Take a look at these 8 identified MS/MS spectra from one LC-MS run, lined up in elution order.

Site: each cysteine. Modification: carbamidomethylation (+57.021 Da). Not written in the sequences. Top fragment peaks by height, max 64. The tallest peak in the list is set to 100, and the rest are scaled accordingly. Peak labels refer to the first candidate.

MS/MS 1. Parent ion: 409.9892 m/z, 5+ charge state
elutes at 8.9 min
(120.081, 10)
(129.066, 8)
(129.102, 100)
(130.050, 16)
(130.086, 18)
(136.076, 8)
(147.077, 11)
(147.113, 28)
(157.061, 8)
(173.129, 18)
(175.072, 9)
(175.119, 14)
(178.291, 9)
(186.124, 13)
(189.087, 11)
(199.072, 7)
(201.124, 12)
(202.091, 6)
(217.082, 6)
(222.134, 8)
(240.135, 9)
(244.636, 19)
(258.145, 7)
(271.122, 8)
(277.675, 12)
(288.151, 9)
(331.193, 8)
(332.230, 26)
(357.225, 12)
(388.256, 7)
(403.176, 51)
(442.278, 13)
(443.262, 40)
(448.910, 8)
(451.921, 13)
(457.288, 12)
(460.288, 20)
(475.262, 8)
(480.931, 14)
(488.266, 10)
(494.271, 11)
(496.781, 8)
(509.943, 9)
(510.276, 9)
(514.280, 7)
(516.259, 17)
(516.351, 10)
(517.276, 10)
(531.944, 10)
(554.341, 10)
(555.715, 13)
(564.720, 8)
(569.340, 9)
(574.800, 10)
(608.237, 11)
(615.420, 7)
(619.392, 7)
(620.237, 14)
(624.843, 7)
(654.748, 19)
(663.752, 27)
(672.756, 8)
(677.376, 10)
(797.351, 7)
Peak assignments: 147.113 (y1), 332.230 (y3), 460.288 (y4), 130.050 (b1), 564.720 (b8 2+), 129.102 (y1-H2O), 130.086 (y1-NH3), 442.278 (y4-H2O), 443.262 (y4-NH3), 222.134 (y4-NH3 2+), 555.715 (b8-H2O 2+), 620.237 (b9-H2O 2+), 120.081 (F immonium)
Plausible peptides:
1. [Acetyl]-SEFKCHHCEESLQGKK 90%
Formula: C85H132N26O29S2 | Calculated monoisotopic mass: 2044.9095 Da

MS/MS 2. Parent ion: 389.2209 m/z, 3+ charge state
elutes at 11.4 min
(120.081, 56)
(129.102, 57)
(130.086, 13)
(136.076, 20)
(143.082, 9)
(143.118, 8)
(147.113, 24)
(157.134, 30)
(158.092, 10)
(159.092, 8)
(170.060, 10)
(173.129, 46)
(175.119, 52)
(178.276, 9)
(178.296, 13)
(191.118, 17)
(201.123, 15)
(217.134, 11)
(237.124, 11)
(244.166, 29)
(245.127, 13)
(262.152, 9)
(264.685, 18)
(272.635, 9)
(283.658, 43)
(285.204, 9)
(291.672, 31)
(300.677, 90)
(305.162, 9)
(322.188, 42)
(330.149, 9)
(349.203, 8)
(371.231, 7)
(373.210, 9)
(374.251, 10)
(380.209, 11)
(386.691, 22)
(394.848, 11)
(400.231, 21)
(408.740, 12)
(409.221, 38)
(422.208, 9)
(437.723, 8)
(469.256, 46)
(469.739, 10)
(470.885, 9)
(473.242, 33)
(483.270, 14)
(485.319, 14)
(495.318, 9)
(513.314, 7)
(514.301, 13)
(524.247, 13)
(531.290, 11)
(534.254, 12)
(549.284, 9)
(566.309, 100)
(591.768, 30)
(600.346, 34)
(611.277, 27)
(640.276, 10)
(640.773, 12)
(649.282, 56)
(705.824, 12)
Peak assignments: 175.119 (y1), 322.188 (y2), 469.256 (y3), 566.309 (y4), 283.658 (y4 2+), 483.270 (y7 2+), 201.123 (b2), 485.319 (b4), 600.346 (b5), 300.677 (b5 2+), 349.203 (b6 2+), 158.092 (y1-NH3), 305.162 (y2-NH3), 549.284 (y4-NH3), 291.672 (b5-H2O 2+), 173.129 (a2), 217.134 (PF-CO internal), 245.127 (PF internal), 285.204 (RK internal), 400.231 (RKD internal), 513.314 (IRKD internal), 120.081 (F immonium)
Plausible peptides:
1. SIRKDPFFR 99%
Formula: C54H84N16O13 | Calculated monoisotopic mass: 1164.6404 Da

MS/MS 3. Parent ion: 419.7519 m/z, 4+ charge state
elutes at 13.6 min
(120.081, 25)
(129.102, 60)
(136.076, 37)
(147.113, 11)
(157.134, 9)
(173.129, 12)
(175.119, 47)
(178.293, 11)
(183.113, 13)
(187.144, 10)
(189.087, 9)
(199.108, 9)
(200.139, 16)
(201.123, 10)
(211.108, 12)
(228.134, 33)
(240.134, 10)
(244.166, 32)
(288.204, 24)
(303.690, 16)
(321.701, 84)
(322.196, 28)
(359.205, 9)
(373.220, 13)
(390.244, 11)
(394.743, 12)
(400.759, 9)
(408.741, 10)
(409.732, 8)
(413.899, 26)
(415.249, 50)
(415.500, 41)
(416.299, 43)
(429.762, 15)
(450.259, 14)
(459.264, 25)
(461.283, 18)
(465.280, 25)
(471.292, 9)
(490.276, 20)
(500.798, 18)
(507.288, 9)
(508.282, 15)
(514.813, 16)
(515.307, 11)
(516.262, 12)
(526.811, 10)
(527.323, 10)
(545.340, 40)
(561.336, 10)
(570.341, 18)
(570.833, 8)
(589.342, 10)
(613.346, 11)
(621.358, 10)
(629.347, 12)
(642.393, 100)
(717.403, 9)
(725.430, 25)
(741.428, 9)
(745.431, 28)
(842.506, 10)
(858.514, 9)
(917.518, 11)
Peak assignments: 175.119 (y1), 288.204 (y2), 416.299 (y3), 545.340 (y4), 642.393 (y5), 321.701 (y5 2+), 842.506 (y7), 471.292 (y8 2+), 390.244 (y10 3+), 200.139 (y3-NH3 2+), 526.811 (y9-NH3 2+), 240.134 (b2-H2O), 490.276 (b4-H2O), 589.342 (b5-H2O), 717.403 (b6-H2O), 359.205 (b6-H2O 2+), 408.741 (b7-H2O 2+), 917.518 (b8-H2O), 459.264 (b8-H2O 2+), 415.249 (prec-H2O 4+), 415.500 (prec-NH3 4+), 173.129 (VT-CO internal), 183.113 (VT-H2O internal), 201.123 (VT internal), 228.134 (VQ internal)
Plausible peptides:
1. EKLHVQVTVPEKIR 99%
Formula: C75H130N22O21 | Calculated monoisotopic mass: 1674.9781 Da

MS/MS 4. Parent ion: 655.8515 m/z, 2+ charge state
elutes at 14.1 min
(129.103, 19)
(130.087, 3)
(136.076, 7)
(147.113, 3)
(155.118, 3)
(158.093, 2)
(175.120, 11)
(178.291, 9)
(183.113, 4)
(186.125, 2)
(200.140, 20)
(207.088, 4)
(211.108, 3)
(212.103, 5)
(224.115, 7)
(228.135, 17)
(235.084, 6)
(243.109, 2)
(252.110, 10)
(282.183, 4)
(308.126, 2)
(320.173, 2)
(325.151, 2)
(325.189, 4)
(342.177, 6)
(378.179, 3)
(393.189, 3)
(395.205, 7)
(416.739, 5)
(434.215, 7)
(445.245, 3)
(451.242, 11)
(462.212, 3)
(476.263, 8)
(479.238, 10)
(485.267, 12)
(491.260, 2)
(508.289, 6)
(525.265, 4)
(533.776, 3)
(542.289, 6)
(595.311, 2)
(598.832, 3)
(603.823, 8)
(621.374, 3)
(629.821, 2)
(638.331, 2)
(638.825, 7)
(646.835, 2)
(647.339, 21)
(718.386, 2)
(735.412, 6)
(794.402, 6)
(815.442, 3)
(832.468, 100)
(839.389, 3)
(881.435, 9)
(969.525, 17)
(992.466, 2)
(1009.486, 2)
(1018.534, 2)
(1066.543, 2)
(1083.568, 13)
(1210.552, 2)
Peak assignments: 175.120 (y1), 395.205 (y3), 508.289 (y4), 621.374 (y5), 735.412 (y6), 832.468 (y7), 416.739 (y7 2+), 969.525 (y8), 485.267 (y8 2+), 1083.568 (y9), 542.289 (y9 2+), 598.832 (y10 2+), 228.135 (b2), 342.177 (b3), 479.238 (b4), 158.093 (y1-NH3), 320.173 (y2-H2O), 378.179 (y3-NH3), 491.260 (y4-NH3), 718.386 (y6-NH3), 815.442 (y7-NH3), 1066.543 (y9-NH3), 533.776 (y9-NH3 2+), 211.108 (b2-NH3), 325.151 (b3-NH3), 462.212 (b4-NH3), 200.140 (a2), 451.242 (a4), 647.339 (prec-NH3 2+), 212.103 (PN internal), 224.115 (NH-CO internal), 252.110 (NH internal), 325.189 (PNI internal), 136.076 (Y immonium)
Plausible peptides:
1. NLNHPNIIGYR 99%
Formula: C58H91N19O16 | Calculated monoisotopic mass: 1309.6891 Da

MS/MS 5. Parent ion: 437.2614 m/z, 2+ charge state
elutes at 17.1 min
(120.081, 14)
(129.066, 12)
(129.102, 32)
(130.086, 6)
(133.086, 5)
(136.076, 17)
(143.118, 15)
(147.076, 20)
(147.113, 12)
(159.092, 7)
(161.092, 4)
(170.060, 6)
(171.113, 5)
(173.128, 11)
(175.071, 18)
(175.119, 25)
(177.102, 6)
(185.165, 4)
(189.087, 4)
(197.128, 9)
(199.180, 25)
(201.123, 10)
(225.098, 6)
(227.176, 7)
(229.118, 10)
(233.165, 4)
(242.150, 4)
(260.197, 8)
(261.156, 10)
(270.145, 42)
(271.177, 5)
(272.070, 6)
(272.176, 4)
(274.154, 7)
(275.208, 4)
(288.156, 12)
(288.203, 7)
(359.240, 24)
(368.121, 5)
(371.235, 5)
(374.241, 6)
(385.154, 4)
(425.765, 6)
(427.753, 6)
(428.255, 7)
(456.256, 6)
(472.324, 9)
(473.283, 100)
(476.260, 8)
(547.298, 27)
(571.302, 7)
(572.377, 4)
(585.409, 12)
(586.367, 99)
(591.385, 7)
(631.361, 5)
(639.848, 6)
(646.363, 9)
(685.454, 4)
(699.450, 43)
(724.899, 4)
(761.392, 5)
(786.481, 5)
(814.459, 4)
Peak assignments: 175.119 (y1), 288.203 (y2), 359.240 (y3), 473.283 (y4), 586.367 (y5), 699.450 (y6), 786.481 (y7), 175.071 (b2), 288.156 (b3), 271.177 (y2-NH3), 456.256 (y4-NH3), 270.145 (b3-H2O), 147.076 (a2), 428.255 (prec-H2O 2+), 173.128 (SL-CO internal), 199.180 (LI-CO internal), 201.123 (SL internal), 227.176 (LI internal)
Plausible peptides:
1. SSLINALR 99%
Formula: C37H68N12O12 | Calculated monoisotopic mass: 872.5080 Da

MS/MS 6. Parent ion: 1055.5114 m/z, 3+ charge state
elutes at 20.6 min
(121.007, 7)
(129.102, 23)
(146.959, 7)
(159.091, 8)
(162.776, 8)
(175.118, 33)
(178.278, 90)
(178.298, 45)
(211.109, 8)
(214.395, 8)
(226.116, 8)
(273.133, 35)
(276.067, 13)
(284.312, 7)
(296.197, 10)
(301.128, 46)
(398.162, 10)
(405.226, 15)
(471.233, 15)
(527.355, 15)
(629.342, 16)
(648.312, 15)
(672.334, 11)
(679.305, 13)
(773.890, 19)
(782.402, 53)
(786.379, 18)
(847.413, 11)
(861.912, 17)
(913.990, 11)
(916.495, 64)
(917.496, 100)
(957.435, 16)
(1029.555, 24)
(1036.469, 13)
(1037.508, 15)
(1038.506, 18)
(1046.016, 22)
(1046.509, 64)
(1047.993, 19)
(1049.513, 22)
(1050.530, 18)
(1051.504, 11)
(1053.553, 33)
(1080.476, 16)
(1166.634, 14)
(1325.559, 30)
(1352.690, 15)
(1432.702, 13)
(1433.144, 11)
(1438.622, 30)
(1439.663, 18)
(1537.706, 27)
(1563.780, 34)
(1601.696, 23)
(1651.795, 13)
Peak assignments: 175.118 (y1), 405.226 (y3), 916.495 (y8), 1053.553 (y9), 1166.634 (y10), 1352.690 (y12), 1563.780 (y14), 782.402 (y14 2+), 1047.993 (y19 2+), 1432.702 (y27 2+), 301.128 (b2), 471.233 (b4), 786.379 (b7), 957.435 (b9), 1601.696 (b15), 773.890 (y14-NH3 2+), 273.133 (a2), 1049.513 (prec-H2O 3+), 398.162 (PNGE internal)
Plausible peptides:
1. HYGLSEVGNINSSQDPNGELHGQNVLMVR 90%
Formula: C133H210N42O46S | Calculated monoisotopic mass: 3163.5105 Da

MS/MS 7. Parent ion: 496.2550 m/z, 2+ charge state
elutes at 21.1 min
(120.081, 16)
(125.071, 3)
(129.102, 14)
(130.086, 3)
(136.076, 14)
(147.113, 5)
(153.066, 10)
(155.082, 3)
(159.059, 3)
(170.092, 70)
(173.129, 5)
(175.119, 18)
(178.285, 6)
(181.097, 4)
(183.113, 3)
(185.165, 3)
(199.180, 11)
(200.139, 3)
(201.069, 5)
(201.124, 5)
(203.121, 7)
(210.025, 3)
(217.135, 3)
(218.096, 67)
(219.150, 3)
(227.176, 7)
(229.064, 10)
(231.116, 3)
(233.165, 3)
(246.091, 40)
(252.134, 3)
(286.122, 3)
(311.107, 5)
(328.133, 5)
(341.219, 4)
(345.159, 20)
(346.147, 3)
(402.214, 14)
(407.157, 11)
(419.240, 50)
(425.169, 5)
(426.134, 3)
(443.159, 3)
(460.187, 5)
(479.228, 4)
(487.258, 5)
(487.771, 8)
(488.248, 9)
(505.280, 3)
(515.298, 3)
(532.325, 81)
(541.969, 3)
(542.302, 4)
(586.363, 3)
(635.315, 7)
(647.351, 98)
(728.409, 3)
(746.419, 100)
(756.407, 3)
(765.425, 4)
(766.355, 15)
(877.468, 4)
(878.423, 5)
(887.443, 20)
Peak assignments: 175.119 (y1), 419.240 (y3), 532.325 (y4), 647.351 (y5), 746.419 (y6), 877.468 (y7), 246.091 (b2), 345.159 (b3), 460.187 (b4), 402.214 (y3-NH3), 515.298 (y4-NH3), 728.409 (y6-H2O), 229.064 (b2-NH3), 328.133 (b3-NH3), 443.159 (b4-NH3), 218.096 (a2), 203.121 (MV-CO internal), 231.116 (MV internal), 120.081 (F immonium)
Plausible peptides:
1. NMVDIPFR 99%
Formula: C44H70N12O12S | Calculated monoisotopic mass: 990.4957 Da

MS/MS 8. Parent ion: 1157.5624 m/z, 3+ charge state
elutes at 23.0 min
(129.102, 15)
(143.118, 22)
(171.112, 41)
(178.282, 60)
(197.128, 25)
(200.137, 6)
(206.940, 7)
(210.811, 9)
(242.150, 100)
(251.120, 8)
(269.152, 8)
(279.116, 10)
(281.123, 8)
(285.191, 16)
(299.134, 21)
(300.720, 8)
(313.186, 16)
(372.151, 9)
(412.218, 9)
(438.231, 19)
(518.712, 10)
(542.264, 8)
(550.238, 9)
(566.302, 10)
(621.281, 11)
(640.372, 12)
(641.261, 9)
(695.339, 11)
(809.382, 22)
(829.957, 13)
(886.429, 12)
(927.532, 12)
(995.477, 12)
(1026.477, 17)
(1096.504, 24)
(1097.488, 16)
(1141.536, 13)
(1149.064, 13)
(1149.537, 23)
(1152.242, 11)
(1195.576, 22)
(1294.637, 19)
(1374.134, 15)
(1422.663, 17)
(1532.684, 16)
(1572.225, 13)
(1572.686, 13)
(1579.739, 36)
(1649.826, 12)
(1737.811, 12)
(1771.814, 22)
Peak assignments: 438.231 (y3), 566.302 (y4), 695.339 (y5), 809.382 (y6), 995.477 (y7), 1096.504 (y8), 1195.576 (y9), 1294.637 (y10), 1649.826 (y14), 1374.134 (y24 2+), 1579.739 (y28 2+), 171.112 (b2), 242.150 (b3), 313.186 (b4), 129.102 (y1-H2O), 143.118 (a2), 285.191 (a4), 281.123 (PSN-H2O internal), 299.134 (PSN internal), 372.151 (NEQ internal), 412.218 (PSNL internal)
Plausible peptides:
1. GLAAPSNLSMNQNLEGHSGAVQVVTWNEQYQK 90%
Formula: C149H232N44O50S | Calculated monoisotopic mass: 3469.6685 Da

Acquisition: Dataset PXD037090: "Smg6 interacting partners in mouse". Sample organism: Mus musculus. The study asks how the NMD endonuclease SMG6 acts in male germ cells and whether it links to the chromatoid body and the piRNA pathway. Testis lysates from adult mice were immunoprecipitated with anti-SMG6, anti-SMG7 or rabbit IgG control, and the bound proteins were identified by mass spectrometry. Recorded for this sample: material: chromatoid body from testis; genotype: control (Smg6 floxed, Ngn3-Cre negative); extract: DDX4 immunoprecipitation (chromatoid body isolation). Protease for the digest: trypsin. Precursors were fragmented using HCD; instrument: LTQ Orbitrap Elite.